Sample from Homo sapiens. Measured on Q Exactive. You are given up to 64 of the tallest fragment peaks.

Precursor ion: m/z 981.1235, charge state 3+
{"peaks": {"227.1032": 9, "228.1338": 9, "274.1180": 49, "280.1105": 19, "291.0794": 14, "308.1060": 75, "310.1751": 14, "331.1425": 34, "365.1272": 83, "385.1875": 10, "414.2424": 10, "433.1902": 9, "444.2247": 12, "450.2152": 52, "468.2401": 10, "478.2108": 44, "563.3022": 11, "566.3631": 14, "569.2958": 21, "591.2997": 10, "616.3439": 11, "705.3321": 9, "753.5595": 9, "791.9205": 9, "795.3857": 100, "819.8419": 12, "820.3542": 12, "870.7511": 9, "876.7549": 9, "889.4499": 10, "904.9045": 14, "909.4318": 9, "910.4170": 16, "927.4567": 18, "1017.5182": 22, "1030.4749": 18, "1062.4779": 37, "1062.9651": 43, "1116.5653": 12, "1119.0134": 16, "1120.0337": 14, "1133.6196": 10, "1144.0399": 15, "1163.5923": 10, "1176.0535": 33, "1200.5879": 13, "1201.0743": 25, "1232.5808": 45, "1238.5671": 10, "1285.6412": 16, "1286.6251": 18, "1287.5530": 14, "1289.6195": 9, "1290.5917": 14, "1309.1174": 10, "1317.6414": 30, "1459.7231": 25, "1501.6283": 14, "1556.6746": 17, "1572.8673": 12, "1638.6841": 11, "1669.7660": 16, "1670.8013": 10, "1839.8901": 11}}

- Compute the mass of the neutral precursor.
  The calculation (m/z − 1.00728) × 3 returns 2940.349 Da.

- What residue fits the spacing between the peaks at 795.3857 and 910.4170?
  The separation is 115.0313, consistent with aspartate (D) at residue mass 115.0269.

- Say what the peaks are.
  y2 +YK at 310.18, y4 +GT at 468.24, y5 +T at 569.30, y7 +PE at 795.39, y8 +D at 910.42, y11 +M(+15.99)TE at 1287.55, y13 +DV at 1501.63, y14 +H at 1638.68, y14(2+) at 819.84, y16(2+) +GL at 904.90, y19(2+) +SVE at 1062.48, y20(2+) +I at 1119.01, y21(2+) +N at 1176.05, y22(2+) +I at 1232.58, y24(2+) +GI at 1317.64, b2 +FC(+57.02) at 308.11, b3 +G at 365.13, b4 +I at 478.21, b5 +I at 591.30, b6 +N at 705.33, y19-CH4SO(2+) at 1030.47, y21-CH4SO(2+) at 1144.04, y22-CH4SO(2+) at 1200.59, y24-NH3(2+) at 1309.12, b12-H2O at 1285.64, b12-NH3 at 1286.63, a2 at 280.11, a4 at 450.22, a5 at 563.30, internal-PE at 227.10, internal-IN at 228.13, internal-C(+57.02)GI at 331.14, internal-C(+57.02)GII at 444.22, y14(2+) isotope at 820.35, y19(2+) isotope at 1062.97, y22-CH4SO(2+) isotope at 1201.07

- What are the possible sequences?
  1. FC(+57.02)GIINISVEGLHDVM(+15.99)TEDPETGTYK	99%